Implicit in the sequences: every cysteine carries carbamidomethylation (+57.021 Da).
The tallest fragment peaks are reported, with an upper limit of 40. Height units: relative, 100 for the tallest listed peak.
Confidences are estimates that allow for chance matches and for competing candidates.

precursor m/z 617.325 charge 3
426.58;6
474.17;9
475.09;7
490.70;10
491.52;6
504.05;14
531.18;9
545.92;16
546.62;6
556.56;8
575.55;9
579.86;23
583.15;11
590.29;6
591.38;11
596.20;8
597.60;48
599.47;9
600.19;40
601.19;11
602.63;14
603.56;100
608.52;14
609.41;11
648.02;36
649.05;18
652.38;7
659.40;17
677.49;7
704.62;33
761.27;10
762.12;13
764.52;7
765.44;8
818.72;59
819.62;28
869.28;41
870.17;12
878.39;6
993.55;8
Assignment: none found
Neutral mass: 1848.953 Da

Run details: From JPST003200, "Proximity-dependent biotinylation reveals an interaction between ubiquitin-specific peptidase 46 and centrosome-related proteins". Source species: Mus musculus. Experimental condition: strain: Neuro2a; material: cells; treatment: biotin; extract: streptavidin pull-down, SDS-PAGE gel slice, in-gel trypsin digest; method: nanoLC C18, LTQ-Orbitrap Velos Pro, data-dependent CID. The enzyme used for digestion was trypsin. MS2 resolution: low (0.5 m/z tolerance).